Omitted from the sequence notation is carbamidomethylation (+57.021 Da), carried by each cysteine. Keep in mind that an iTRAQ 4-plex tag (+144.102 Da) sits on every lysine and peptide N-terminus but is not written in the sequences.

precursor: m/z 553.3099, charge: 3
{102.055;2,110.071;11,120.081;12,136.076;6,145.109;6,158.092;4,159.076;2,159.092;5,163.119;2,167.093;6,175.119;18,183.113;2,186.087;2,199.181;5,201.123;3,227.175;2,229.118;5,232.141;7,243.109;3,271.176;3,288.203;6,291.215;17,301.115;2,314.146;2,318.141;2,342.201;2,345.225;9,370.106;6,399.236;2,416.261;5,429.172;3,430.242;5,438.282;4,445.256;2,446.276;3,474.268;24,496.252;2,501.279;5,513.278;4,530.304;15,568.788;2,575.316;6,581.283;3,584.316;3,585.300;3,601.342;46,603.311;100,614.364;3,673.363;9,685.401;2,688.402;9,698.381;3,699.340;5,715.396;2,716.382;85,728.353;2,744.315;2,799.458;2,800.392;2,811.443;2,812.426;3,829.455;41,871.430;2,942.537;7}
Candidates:
1. SLEELLLDANQLR - 0.99
Precursor error: -5.4 ppm | Bond coverage: 11 of 12 | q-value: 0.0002 | Measured neutral mass: 1656.908 Da | Order taken from the database: L7-D8
Fragment annotation:
mz,ion
102.055,Imm-E
145.109,intact tag
158.092,y1-NH3
175.119,y1
186.087,int. AN
199.181,int. LL-CO
201.123,int. LD-CO
227.175,int. LL
229.118,int. LD
232.141,b1
243.109,int. NQ
271.176,y2-NH3
288.203,y2
301.115,int. DAN
314.146,int. ANQ
342.201,int. LLD
345.225,b2
399.236,y3-NH3
416.261,y3
429.172,int. DANQ
446.276,a3
474.268,b3
513.278,y4-NH3
530.304,y4
575.316,a4
584.316,y5-NH3
585.300,b4-H2O
601.342,y5
603.311,b4
698.381,b5-H2O
699.340,y6-NH3
811.443,y7-H2O
812.426,y7-NH3
829.455,y7
942.537,y8

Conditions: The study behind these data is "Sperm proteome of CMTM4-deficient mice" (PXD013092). The sample under study is from Mus musculus. Sample details: material: sperm; itraq mix: Cmtm4 knockout and wild type. Proteins were digested with trypsin. Spectrometer: Q Exactive.